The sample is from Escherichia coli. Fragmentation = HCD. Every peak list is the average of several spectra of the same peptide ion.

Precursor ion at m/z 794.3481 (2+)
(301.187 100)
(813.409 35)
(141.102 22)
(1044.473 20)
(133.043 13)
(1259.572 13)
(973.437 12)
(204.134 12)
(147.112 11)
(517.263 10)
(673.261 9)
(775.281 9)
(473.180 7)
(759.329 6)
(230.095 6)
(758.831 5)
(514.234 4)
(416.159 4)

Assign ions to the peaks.
147.112 y1 +K
204.134 y2 +G
301.187 y3 +P
517.263 y5 +TD
813.409 y8 +PAQ
973.437 y9 +C(+57.02)
1044.473 y10 +A
1259.572 y12 +SQ
758.831 y14²⁺ +PC(+57.02)
416.159 b4
775.281 b7 +QAC(+57.02)
514.234 y10-NH3²⁺
141.102 a2
473.180 int. PC(+57.02)SQ
133.043 imm. C(cam)
759.329 y14²⁺ 13C

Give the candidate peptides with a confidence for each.
APC(+57.02)SQAC(+57.02)PAQTDPGK - firm